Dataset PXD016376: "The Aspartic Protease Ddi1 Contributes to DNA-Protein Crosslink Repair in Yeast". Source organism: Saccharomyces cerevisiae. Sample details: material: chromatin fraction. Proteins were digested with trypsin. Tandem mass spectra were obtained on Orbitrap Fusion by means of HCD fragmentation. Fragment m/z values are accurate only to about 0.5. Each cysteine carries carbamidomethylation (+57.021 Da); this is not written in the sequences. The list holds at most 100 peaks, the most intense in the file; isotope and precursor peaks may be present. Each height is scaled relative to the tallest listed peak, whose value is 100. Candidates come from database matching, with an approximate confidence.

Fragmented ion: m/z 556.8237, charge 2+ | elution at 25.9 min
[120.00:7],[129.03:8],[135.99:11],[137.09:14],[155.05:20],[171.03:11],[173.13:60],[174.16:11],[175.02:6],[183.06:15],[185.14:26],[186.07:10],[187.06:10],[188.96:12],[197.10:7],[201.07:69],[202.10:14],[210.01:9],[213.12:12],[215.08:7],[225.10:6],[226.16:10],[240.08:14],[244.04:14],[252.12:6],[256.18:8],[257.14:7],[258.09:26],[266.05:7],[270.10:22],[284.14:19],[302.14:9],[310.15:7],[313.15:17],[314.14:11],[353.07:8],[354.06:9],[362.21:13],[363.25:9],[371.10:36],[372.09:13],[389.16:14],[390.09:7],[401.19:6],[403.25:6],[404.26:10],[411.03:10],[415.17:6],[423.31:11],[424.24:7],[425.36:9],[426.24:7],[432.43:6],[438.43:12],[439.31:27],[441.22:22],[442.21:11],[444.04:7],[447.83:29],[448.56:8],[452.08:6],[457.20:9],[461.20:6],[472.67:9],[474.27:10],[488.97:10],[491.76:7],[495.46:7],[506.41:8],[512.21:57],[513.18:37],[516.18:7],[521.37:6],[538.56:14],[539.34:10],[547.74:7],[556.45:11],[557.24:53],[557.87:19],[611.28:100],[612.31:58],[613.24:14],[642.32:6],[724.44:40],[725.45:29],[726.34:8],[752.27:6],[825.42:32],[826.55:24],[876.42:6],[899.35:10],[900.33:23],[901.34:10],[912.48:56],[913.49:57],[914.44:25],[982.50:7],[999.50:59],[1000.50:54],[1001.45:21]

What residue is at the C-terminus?
That is lysine (K).

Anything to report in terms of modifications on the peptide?
Yes, the peptide carries a heavy SILAC label on K11.

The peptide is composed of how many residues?
The peptide has 11 residues.

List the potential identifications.
ISSTIVAQSAK[Label:13C(6)15N(2)] (confident)

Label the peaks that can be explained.
y1-H2O at 137.09 | y1 at 155.05 | a2 at 173.13 | b2-H2O at 183.06 | b2 at 201.07 | y2 at 226.16 | b3-H2O at 270.10 | y3 at 313.15 | b4-H2O at 371.10 | b4 at 389.16 | y4 at 441.22 | a5 at 474.27 | y5 at 512.21 | precursor-H2O²⁺ at 547.74 | y6 at 611.28 | y7 at 724.44 | y8 at 825.42 | y9 at 912.48 | y10-NH3 at 982.50 | y10 at 999.50

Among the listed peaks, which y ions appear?
y1, y2, y3, y4, y5, y6, y7, y8, y9 and y10.

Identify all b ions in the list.
b2 and b4.

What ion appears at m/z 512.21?
The ion y5 accounts for m/z 512.21: the last 5 residues (AQSAK), charge 1+.